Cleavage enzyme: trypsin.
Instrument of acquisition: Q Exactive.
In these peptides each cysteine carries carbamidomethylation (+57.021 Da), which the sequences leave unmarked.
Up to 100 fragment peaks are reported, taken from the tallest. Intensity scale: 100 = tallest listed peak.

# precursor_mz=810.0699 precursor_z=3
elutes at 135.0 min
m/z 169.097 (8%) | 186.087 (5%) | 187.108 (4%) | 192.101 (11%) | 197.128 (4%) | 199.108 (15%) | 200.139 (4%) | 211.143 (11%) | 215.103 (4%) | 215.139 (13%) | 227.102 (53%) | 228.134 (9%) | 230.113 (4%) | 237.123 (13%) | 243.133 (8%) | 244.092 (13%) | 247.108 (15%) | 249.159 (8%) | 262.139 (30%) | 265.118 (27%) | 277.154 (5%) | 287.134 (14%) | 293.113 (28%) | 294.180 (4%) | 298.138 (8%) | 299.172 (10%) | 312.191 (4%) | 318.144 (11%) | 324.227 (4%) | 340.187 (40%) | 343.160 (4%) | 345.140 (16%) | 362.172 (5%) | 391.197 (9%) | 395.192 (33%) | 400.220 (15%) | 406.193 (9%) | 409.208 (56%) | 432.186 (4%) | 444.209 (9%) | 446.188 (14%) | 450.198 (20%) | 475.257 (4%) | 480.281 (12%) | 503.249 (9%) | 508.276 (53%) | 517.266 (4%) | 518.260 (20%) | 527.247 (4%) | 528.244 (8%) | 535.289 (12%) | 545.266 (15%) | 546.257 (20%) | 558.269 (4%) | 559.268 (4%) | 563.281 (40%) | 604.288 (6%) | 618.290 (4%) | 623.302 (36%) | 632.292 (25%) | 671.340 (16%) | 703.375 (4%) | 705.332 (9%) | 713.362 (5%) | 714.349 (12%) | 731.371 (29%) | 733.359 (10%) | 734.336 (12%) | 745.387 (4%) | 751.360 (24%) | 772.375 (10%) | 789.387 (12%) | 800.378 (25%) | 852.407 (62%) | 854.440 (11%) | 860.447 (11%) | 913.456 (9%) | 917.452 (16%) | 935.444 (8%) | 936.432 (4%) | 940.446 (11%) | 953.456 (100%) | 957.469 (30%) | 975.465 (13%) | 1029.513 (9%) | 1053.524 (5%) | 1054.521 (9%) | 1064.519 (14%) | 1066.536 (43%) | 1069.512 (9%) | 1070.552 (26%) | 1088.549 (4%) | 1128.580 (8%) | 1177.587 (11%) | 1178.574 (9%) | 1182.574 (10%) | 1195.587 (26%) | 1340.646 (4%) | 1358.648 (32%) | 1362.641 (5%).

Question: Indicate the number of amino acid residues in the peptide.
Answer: Peptide length = 21 residues.

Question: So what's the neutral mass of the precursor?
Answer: By the relation M = (m/z − 1.00728) × 3, M is 2427.188 Da.

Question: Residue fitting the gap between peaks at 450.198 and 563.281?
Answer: Subtraction gives 113.083, which matches the residue mass of leucine or isoleucine (L/I) (113.084).

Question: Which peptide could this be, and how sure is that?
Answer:
1. YTANLPAPEIYEITTQDVFDK	high

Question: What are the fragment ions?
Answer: 169.097: internal-PA; 186.087: internal-AN; 187.108: internal-DV-CO; 197.128: internal-IT-H2O; 199.108: internal-PE-CO; 200.139: internal-NL-CO; 211.143: internal-LP; 215.103: internal-DV; 215.139: internal-IT; 227.102: internal-PE; 228.134: internal-NL; 230.113: internal-TQ; 237.123: a2; 243.133: internal-EI; 244.092: internal-QD; 247.108: b2-H2O; 249.159: internal-IY-CO; 262.139: y2; 265.118: b2; 277.154: internal-IY; 287.134: internal-TAN; 293.113: internal-YE; 298.138: internal-APE; 299.172: internal-ANL; 318.144: b3-H2O; 340.187: internal-PEI; 343.160: internal-QDV; 345.140: internal-TQD; 362.172: internal-DVF; 391.197: y3-H2O; 395.192: internal-PAPE; 400.220: internal-TANL; 409.208: y3; 432.186: b4-H2O; 444.209: internal-TQDV; 446.188: internal-TTQD; 450.198: b4; 503.249: internal-PEIY; 508.276: y4; 535.289: a5; 545.266: b5-H2O; 546.257: b5-NH3; 563.281: b5; 623.302: y5; 632.292: internal-PEIYE; 671.340: internal-PAPEIY; 703.375: a7; 713.362: b7-H2O; 714.349: b7-NH3; 731.371: b7; 734.336: y6-NH3; 751.360: y6; 852.407: y7; 935.444: y8-H2O; 936.432: y8-NH3; 940.446: b9-NH3; 953.456: y8; 957.469: b9; 1053.524: b10-NH3; 1066.536: y9; 1070.552: b10; 1195.587: y10; 1340.646: y11-H2O; 1358.648: y11

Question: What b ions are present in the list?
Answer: b2, b4, b5, b7, b9 and b10.

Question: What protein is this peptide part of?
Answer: protein disulfide-isomerase (MEDL_3783, A0A8S3PWP0), residues 126 to 146.

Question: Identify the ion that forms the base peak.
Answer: m/z 953.456, ion y8, the last 8 residues (TTQDVFDK), charge 1+.